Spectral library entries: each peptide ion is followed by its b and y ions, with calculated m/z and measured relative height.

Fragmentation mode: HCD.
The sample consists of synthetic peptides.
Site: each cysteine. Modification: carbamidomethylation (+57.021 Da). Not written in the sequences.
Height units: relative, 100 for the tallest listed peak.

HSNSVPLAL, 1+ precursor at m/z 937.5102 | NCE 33
225.098	75	b2
339.141	43	b3
413.276	50	y4
426.173	51	b4
525.242	100	b5

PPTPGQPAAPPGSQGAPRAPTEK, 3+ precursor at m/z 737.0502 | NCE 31
147.113	5	y1
195.113	2	b2
276.155	1	y2
296.160	9	b3
399.727	3	y7^2+
463.756	2	y9^2+
474.256	2	y4
527.786	2	y10^2+
571.302	3	y11^2+
578.293	5	b6
648.339	6	y13^2+
675.346	3	b7
696.865	100	y14^2+
732.384	4	y15^2+
746.383	8	b8
798.447	11	y7
817.420	9	b9
869.484	1	y8
914.473	2	b10
926.505	7	y9
1054.564	2	y10
1198.617	3	y12
1295.670	9	y13
1392.723	17	y14

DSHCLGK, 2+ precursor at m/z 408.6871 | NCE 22
147.113	14	y1
203.066	9	b2
204.134	18	y2
307.658	100	y5^2+
317.218	6	y3
340.125	11	b3
351.174	79	y6^2+
477.249	37	y4
500.156	12	b4
613.240	11	b5
614.308	27	y5
670.261	21	b6
701.340	1	y6

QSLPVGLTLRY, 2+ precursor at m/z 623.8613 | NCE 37
182.081	2	y1
216.098	21	b2
329.182	15	b3
338.182	3	y2
451.266	4	y3
459.774	7	y8^2+
516.316	1	y9^2+
533.324	2	b10^2+
552.314	12	y4
665.398	5	y5
722.420	55	y6
821.488	21	y7
918.541	100	y8
1031.625	10	y9
1118.657	5	y10

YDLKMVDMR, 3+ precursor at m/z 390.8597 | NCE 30
175.119	13	y1
279.098	6	b2
306.159	100	y2
326.162	1	b5^2+
390.199	19	y6^2+
421.186	18	y3
446.741	5	y7^2+
504.254	6	y8^2+
520.255	22	y4
651.295	58	y5
779.390	16	y6

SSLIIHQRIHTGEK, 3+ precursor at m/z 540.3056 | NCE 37
147.113	40	y1
175.071	34	b2
276.155	11	y2
286.145	1	y5^2+
288.155	25	b3
333.177	25	y3
401.239	7	b4
420.738	3	y7^2+
434.225	39	y4
468.275	2	b8^2+
484.767	12	y8^2+
553.297	100	y9^2+
571.283	14	y5
609.839	93	y10^2+
666.381	65	y11^2+
672.381	7	b12^2+
684.367	5	y6
722.923	28	y12^2+
736.902	3	b13^2+
766.439	7	y13^2+
840.469	17	y7
968.527	24	y8
1105.586	16	y9
1218.670	5	y10

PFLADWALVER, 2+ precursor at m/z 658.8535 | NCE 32
175.119	11	y1
245.128	86	b2
304.162	5	y2
358.213	28	b3
403.230	6	y3
429.250	7	b4
516.314	10	y4
544.277	10	b5
587.351	22	y5
610.327	1	y10^2+
730.356	2	b6
773.430	54	y6
801.393	2	b7
888.457	50	y7
914.477	1	b8
959.495	93	y8
1013.545	1	b9
1072.579	100	y9
1219.647	41	y10

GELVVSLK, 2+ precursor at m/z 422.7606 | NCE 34
147.113	47	y1
187.071	65	b2
260.197	66	y2
300.155	5	b3
545.366	100	y5
658.450	66	y6

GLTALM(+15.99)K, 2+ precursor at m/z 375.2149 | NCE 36
147.113	36	y1
171.113	40	b2
239.638	1	y4^2+
272.160	6	b3
294.148	100	y2
407.232	44	y3
478.269	25	y4
579.317	17	y5

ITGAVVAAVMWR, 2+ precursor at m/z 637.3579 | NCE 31
175.119	16	y1
215.139	23	b2
272.160	11	b3
343.198	26	b4
361.198	5	y2
442.266	16	b5
492.239	10	y3
541.334	4	b6
591.307	16	y4
662.344	32	y5
733.381	73	y6
832.450	100	y7
931.518	42	y8
1002.555	8	y9
1059.577	59	y10
1160.625	16	y11

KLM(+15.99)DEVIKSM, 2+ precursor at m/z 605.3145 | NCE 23
150.058	6	y1
237.090	46	y2
242.186	10	b2
365.185	37	y3
389.222	4	b3
478.269	11	y4
487.273	13	b8^2+
504.249	13	b4
530.789	71	b9^2+
541.267	2	y9^2+
633.291	5	b5
706.380	10	y6
732.360	28	b6
821.407	4	y7
845.444	100	b7
968.443	10	y8
973.539	37	b8
1081.527	10	y9

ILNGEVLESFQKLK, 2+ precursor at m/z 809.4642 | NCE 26
147.113	28	y1
227.175	29	b2
260.197	10	y2
341.218	11	b3
388.292	10	y3
527.282	12	b5
626.351	20	b6
639.359	7	y11^2+
696.380	100	y12^2+
750.451	26	y6
752.922	38	y13^2+
879.493	29	y7
992.578	55	y8
1091.646	43	y9
1277.710	30	y11
1391.753	30	y12

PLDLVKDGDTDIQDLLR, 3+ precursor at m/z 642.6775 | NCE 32
175.119	24	y1
211.144	37	b2
288.203	13	y2
322.690	6	y5^2+
326.171	50	b3
379.232	5	y6^2+
391.226	4	b7^2+
401.287	35	y3
419.737	3	b8^2+
439.255	24	b4
477.251	10	b9^2+
516.314	56	y4
527.774	3	b10^2+
538.324	16	b5
585.288	33	b11^2+
644.373	100	y5
694.854	47	y12^2+
744.389	27	y13^2+
757.457	38	y6
763.373	6	b14^2+
781.445	5	b7
800.931	13	y14^2+
858.444	67	y15^2+
872.484	32	y7
914.986	42	y16^2+
953.494	7	b9
973.531	24	y8
1088.558	8	y9
1145.580	21	y10
1169.568	25	b11
1260.607	31	y11
1282.652	5	b12
1388.702	18	y12
1487.770	3	y13

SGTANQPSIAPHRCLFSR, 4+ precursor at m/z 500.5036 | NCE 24
145.061	7	b2
175.119	4	y1
246.108	9	b3
317.146	3	b4
358.187	11	y8^3+
381.866	9	y9^3+
419.561	2	y10^3+
431.188	6	b5
480.922	59	y12^3+
488.251	5	y7^2+
536.777	67	y8^2+
559.247	5	b6
561.623	9	y14^3+
572.296	45	y9^2+
579.955	6	b16^3+
585.302	8	y15^3+
618.985	9	y16^3+
628.838	42	y10^2+
637.992	3	y17^3+
659.337	8	b13^2+
672.354	28	y11^2+
720.880	100	y12^2+
841.931	3	y14^2+